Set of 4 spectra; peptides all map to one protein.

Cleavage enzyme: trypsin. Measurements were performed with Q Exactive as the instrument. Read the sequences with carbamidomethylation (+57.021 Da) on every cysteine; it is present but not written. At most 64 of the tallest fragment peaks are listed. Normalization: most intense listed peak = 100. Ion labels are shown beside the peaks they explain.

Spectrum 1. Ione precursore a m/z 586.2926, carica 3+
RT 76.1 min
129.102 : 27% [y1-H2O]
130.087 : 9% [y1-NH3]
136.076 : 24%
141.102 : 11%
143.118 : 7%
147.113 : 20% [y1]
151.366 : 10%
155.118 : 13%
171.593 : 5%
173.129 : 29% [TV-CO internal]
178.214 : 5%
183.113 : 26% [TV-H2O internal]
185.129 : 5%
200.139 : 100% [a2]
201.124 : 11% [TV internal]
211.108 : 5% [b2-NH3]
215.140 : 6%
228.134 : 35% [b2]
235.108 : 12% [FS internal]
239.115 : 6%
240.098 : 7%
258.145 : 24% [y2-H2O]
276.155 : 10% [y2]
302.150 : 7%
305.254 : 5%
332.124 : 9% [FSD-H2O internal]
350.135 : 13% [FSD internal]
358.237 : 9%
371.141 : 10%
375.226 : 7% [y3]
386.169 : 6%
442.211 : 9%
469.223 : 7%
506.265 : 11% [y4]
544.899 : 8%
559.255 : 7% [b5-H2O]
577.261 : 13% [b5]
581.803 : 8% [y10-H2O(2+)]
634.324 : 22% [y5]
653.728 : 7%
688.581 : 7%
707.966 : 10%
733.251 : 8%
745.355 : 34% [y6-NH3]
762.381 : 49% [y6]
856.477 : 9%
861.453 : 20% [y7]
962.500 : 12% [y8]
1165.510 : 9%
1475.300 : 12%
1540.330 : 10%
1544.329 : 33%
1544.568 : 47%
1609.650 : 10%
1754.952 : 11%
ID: NIFSDFATVQQMVEK
Confidence: very high

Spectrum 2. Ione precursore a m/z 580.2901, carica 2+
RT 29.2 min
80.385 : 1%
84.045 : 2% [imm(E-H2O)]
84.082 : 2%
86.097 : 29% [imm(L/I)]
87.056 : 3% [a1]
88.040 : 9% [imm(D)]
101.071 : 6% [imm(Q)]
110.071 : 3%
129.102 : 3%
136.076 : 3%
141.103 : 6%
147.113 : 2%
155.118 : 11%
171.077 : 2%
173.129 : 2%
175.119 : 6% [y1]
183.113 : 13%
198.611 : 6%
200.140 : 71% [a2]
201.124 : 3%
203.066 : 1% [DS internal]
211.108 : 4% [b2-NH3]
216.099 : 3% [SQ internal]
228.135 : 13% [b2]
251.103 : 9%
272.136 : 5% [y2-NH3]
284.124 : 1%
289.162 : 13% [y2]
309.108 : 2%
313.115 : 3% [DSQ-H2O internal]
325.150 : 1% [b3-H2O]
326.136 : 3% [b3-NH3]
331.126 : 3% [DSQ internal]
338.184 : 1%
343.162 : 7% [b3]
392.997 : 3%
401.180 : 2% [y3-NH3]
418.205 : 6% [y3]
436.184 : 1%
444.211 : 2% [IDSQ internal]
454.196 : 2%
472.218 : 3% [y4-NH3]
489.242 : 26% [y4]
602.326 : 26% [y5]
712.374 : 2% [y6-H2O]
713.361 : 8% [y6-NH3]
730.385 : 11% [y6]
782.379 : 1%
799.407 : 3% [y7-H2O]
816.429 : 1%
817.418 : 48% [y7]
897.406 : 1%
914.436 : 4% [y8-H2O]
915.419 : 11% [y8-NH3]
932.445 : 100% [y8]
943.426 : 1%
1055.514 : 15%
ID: NIDSQIAENR
Confidence: very high

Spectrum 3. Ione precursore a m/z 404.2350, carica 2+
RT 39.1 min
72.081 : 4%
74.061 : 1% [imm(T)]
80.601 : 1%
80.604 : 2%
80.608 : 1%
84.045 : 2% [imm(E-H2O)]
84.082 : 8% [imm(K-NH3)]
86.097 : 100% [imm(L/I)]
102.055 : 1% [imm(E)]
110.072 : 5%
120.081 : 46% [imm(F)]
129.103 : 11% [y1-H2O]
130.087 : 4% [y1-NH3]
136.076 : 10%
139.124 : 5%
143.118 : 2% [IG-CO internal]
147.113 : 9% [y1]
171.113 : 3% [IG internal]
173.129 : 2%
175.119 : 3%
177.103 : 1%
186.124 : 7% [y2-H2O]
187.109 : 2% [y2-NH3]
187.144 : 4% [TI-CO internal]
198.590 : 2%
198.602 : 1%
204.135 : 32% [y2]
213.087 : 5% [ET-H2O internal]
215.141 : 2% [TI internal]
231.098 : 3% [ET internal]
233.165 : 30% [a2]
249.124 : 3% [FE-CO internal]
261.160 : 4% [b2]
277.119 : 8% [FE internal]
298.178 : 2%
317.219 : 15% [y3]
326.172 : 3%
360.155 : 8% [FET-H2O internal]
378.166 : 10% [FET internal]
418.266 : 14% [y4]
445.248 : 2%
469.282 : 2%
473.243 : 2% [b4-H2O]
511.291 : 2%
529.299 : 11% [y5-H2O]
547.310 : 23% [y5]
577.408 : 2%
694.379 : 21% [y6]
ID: LFETIGK
Confidence: very high

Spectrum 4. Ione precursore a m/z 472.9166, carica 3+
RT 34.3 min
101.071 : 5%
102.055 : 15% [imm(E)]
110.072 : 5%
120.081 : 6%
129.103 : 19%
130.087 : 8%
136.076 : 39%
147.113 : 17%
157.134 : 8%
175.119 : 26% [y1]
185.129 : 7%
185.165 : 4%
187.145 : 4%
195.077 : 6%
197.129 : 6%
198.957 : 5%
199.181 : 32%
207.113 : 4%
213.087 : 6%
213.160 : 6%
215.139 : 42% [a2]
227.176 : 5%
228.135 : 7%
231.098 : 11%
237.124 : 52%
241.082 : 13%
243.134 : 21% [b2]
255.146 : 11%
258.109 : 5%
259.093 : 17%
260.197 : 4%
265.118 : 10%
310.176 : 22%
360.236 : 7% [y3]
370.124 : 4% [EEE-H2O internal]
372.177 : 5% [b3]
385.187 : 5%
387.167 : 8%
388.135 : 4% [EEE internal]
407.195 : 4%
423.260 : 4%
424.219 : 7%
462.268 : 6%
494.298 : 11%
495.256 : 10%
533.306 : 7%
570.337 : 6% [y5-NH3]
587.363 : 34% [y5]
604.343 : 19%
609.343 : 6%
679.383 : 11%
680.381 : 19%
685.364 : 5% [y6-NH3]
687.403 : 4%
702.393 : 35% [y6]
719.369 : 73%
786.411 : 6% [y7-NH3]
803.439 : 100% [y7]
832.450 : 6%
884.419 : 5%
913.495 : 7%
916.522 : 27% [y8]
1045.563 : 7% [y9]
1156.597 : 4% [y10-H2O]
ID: LEEEITDLNGKR
Confidence: very high
Likely co-fragmented peptide: LIDAAISSR, 2+, precursor 473.27. Ions: b2 227.18, y4 462.27, y5 533.31, y6 604.34, y7 719.37, y8 832.45

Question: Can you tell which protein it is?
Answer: Chromosome partition protein Smc (smc, A0A0B7GWL8, Treponema phagedenis).

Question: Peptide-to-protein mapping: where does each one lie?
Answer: LEEEITDLNGKR (384-395), LFETIGK (434-440), NIFSDFATVQQMVEK (450-464), NIDSQIAENR (517-526).

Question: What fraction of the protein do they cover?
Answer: 44 of 1028 amino acid residues (4%).